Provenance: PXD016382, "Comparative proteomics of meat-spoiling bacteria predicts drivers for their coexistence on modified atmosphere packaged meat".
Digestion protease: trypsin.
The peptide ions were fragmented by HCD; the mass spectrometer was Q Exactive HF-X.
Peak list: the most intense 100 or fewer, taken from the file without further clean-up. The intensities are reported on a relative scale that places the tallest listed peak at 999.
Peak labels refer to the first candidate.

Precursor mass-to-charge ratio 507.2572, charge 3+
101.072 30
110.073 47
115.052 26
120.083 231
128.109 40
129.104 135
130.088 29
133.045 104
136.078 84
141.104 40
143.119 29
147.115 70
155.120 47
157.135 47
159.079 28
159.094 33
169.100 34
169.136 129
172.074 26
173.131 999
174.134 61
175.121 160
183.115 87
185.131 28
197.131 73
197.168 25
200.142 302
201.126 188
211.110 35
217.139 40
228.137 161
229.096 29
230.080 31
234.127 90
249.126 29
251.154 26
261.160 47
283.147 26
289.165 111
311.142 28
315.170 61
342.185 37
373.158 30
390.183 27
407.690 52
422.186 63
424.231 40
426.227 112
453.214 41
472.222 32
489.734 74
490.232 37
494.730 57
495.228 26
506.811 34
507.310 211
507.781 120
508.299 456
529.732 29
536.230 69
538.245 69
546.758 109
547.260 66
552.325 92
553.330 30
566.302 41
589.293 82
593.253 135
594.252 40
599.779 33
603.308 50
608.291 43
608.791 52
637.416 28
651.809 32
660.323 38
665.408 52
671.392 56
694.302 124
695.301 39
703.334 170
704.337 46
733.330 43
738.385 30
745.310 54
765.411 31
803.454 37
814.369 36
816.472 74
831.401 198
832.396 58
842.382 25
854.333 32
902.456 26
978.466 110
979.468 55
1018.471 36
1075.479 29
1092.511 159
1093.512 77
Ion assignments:
m/z 101.072: imm(Q)
m/z 110.073: imm(H)
m/z 120.083: imm(F)
m/z 136.078: imm(Y)
m/z 173.131: a2
m/z 174.134: a2+i
m/z 175.121: y1
m/z 183.115: b2-18
m/z 200.142: int(LN-28)
m/z 201.126: b2
m/z 228.137: int(LN)
m/z 289.165: y2
m/z 315.170: b3
m/z 390.183: int(NFQ)
m/z 407.690: y6-17^2
m/z 426.227: y3
m/z 489.734: y7^2
m/z 490.232: y7^2+i
m/z 538.245: y8-17^2
m/z 546.758: y8^2
m/z 547.260: y8^2+i
m/z 589.293: y4
m/z 651.809: y10-17^2
m/z 660.323: y10^2
m/z 703.334: y5
m/z 704.337: y5+i
m/z 814.369: y6-17
m/z 831.401: y6
m/z 978.466: y7
m/z 979.468: y7+i
m/z 1075.479: y8-17
m/z 1092.511: y8
m/z 1093.512: y8+i
Top candidate: SLNINFQNYHNR (confidence 99%)
PTMs: none; Residues whose order the peaks leave open: S1-L2